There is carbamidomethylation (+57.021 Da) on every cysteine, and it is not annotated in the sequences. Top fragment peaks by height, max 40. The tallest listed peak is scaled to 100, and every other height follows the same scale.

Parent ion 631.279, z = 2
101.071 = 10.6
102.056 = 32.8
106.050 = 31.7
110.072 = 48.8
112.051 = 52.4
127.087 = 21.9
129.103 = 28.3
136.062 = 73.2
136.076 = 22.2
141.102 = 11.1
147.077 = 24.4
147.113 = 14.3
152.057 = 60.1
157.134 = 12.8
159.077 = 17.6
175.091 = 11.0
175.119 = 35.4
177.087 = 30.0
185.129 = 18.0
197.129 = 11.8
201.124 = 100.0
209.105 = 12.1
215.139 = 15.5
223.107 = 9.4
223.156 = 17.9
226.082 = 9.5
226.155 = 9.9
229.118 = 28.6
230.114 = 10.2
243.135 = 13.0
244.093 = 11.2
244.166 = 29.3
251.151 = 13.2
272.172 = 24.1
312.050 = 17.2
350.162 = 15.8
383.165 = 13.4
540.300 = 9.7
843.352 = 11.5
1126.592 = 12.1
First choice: DLGDAAGNEELAS
Conf.: 90%
Modifications: none
Molecular formula: C50H80N14O24
Explained intensity: 28%
Cleavages seen: 4 of 12
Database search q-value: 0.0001
Protein match: Histone acetyltransferase Spt10 (NCU09699, Q7S2S7)
Residues: 227-239
Species: Neurospora crassa
Neutral mass: 1260.543 Da
Stretches of unproven order: D1-L2, G3-E9, E10-L11
Fragment assignments:
102.056  imm. E
106.050  y1
159.077  y2-H2O
177.087  y2
201.124  a2
229.118  b2
244.093  int GDA
843.352  b9

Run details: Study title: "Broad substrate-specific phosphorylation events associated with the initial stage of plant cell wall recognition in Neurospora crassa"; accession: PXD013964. organism=Neurospora crassa. Sample details: strain: FGSC 2489; genotype: wild type; medium: Vogel's salts, pre-grown on 2% sucrose; treatment: cellobiose; dose: 0.5%; time: 2 minute; extract: IMAC phosphopeptide enrichment. The digest was prepared with trypsin. Analysis was carried out on Q Exactive.